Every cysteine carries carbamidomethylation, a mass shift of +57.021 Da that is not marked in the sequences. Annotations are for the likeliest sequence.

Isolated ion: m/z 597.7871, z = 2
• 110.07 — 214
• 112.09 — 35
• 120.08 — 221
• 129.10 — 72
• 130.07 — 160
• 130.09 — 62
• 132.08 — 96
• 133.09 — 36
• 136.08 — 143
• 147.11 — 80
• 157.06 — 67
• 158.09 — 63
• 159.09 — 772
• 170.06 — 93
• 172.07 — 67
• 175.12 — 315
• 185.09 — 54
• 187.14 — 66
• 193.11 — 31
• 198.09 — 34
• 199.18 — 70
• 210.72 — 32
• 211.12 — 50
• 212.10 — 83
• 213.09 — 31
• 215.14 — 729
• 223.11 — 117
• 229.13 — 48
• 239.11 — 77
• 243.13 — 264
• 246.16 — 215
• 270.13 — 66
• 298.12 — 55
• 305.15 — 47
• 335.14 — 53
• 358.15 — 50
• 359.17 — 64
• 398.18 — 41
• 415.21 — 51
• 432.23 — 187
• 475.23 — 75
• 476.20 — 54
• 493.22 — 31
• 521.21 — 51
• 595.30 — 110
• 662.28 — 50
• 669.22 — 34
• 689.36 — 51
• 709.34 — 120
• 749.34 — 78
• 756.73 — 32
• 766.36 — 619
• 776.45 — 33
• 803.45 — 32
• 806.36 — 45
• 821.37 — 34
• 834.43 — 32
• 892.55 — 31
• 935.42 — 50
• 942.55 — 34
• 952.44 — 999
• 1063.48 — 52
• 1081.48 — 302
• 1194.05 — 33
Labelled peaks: 112.09 = imm. R-NH3, 136.08 = imm. Y, 158.09 = y1-NH3, 159.09 = imm. W, 172.07 = internal GN, 175.12 = y1, 215.14 = a2, 229.13 = y2-NH3, 243.13 = b2, 246.16 = y2, 335.14 = internal GNY, 358.15 = internal WGN, 415.21 = y3-NH3, 432.23 = y3, 521.21 = internal WGNY, 595.30 = y4, 709.34 = y5, 749.34 = y6-NH3, 766.36 = y6, 935.42 = y7-NH3, 952.44 = y7, 1063.48 = y8-H2O, 1081.48 = y8
What it could be:
1) IEWGNYWAR (confidence 0.99)
Formula: C57H75N15O14
Calculated mass: 1193.5618 Da
Source protein: Protein NipSnap homolog 2 (NIPSNAP2, O75323)
Position in protein: 200-208
Species: Homo sapiens
Observed mass: 1193.560 Da

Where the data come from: The sample derives from Homo sapiens. Sample conditions: clinical group: histologically normal; time: adult; material: heart; extract: basic reversed-phase peptide fractionation; method: basic reversed-phase fractionation, LTQ Orbitrap Elite; fraction: 14. Ion dissociation was performed by HCD.